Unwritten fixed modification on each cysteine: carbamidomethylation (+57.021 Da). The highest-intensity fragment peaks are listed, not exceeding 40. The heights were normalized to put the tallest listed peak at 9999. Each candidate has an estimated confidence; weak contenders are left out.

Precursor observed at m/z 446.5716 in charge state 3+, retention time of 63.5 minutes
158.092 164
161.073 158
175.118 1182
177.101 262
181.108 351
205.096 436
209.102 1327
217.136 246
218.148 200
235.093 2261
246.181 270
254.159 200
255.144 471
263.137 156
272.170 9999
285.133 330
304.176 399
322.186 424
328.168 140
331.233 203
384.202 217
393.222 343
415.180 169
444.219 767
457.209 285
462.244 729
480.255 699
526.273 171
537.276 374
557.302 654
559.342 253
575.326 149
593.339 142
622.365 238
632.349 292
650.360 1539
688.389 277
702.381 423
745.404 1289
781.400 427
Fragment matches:
* 175.118 = y1
* 272.170 = y2
* 444.219 = y4
* 557.302 = y5
* 209.102 = b2
* 322.186 = b3
* 393.222 = b4
* 480.255 = b5
* 593.339 = b6
* 650.360 = b7
* 781.400 = b8
* 158.092 = y1-NH3
* 254.159 = y2-H2O
* 255.144 = y2-NH3
* 304.176 = b3-H2O
* 462.244 = b5-H2O
* 575.326 = b6-H2O
* 632.349 = b7-H2O
* 181.108 = a2
* 622.365 = a7
Interpretation: HAIASLGMIGDPR - near certain
Chemical formula: C57H96N18O17S; Share of listed intensity explained: 72%; Bond coverage: 10 of 12; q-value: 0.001; Neutral mass: 1336.693 Da; Residues whose order the peaks leave open: H1-A2, G10-D11

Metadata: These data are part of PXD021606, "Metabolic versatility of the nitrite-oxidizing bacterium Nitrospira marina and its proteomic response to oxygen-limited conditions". Organism of origin: Nitrospira marina Nb-295. Experimental condition: strain: Nb-295; material: cells. Digested with trypsin. Acquisition was done on Q Exactive.